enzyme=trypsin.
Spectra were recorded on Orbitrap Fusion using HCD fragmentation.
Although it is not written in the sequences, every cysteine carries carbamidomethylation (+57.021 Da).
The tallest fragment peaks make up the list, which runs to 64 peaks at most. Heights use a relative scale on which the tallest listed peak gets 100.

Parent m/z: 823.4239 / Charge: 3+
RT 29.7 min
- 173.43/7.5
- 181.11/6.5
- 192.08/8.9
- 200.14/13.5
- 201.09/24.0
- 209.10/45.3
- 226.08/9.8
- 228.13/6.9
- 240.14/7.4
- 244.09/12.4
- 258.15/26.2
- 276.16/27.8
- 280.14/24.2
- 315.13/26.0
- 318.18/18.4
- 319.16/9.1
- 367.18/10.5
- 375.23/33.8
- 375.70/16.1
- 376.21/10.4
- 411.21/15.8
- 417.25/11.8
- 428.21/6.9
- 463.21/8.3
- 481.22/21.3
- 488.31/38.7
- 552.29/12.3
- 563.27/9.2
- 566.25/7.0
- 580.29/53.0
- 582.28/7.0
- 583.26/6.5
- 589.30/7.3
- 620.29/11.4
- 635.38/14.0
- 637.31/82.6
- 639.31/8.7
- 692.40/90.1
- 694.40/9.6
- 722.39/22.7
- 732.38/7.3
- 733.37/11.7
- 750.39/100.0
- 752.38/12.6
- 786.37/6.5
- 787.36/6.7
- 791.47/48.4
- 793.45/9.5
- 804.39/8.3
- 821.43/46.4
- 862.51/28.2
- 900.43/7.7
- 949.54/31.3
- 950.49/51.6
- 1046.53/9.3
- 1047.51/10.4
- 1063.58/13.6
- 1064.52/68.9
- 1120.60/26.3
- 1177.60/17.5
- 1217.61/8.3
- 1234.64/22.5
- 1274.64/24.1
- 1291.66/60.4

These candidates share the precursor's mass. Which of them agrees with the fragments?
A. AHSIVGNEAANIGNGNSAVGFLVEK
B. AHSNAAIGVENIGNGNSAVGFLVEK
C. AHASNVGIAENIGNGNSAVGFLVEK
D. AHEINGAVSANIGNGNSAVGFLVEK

Option C. Matched b and y ion counts: 17 for A, 20 for B, 24 for C and 17 for D.

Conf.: secure, 99%
Explained peaks: 181.11 a2, 200.14 internal NI-CO, 201.09 internal AE, 209.10 b2, 226.08 internal EN-H2O, 228.13 internal NI, 244.09 internal EN, 258.15 y2-H2O, 276.16 y2, 280.14 b3, 315.13 internal AEN, 318.18 internal GFL, 367.18 b4, 375.23 y3, 375.70 b8^2, 411.21 b9^2, 417.25 internal VGFL, 428.21 internal IAEN, 463.21 b5-H2O, 481.22 b5, 488.31 y4, 552.29 y11-NH3^2, 580.29 b6, 589.30 b12^2, 620.29 b7-NH3, 635.38 y5, 637.31 b7, 692.40 y6, 722.39 a8, 732.38 b8-H2O, 733.37 b8-NH3, 750.39 b8, 791.47 y7, 821.43 b9, 862.51 y8, 949.54 y9, 1063.58 y10, 1064.52 b11, 1120.60 y11, 1177.60 b12, 1234.64 prec^2, 1274.64 y13-NH3, 1291.66 y13